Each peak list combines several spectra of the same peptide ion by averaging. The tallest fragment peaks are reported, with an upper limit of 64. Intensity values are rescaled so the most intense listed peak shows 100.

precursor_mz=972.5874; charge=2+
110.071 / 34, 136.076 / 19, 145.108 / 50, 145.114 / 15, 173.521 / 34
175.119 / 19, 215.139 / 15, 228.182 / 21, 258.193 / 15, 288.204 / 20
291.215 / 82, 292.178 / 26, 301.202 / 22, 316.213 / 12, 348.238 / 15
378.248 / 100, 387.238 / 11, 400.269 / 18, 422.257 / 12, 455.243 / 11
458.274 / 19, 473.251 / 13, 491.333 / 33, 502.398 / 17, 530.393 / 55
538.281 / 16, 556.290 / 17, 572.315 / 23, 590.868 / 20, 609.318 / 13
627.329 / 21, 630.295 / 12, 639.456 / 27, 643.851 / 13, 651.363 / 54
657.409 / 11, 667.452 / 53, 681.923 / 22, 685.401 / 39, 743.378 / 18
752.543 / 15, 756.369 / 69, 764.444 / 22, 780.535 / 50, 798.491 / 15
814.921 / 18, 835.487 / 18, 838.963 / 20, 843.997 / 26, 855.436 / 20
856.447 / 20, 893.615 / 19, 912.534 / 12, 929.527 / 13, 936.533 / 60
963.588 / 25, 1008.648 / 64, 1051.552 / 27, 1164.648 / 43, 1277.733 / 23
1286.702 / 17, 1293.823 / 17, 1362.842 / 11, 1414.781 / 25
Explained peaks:
- y(1), 291.215
- y(2), 378.248
- y(3), 491.333
- y(4), 651.363
- y(5), 764.444
- y(6), 835.487
- y(7), 936.533
- y(8), 1051.552
- y(9), 1164.648
- y(10), 1277.733
- y(11), 1414.781
- y(12)++, 843.997
- b(1), 258.193
- b(2), 530.393
- b(3), 667.452
- b(4), 780.535
- b(5), 893.615
- b(6), 1008.648
- b(8)++, 590.868
- b(9), 1293.823
- a(2), 502.398
- a(3), 639.456
- a(4), 752.543
- p-H2O++, 963.588
- imm. H, 110.071
- whole tag, 145.108
Assignment: [+144.1021]-LK[+144.1021]HLLDTALC[+57.0215]ISK[+144.1021]
Chance of being right: 0.99
PTMs: an iTRAQ 4-plex tag on the N-terminus, an iTRAQ 4-plex tag on K2, carbamidomethylation on C10 and an iTRAQ 4-plex tag on K13; Monoisotopic mass: 1943.1603 Da; Order not shown by the fragments: none

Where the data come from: Sample origin: Plasmodium falciparum. Method used for fragmentation: HCD.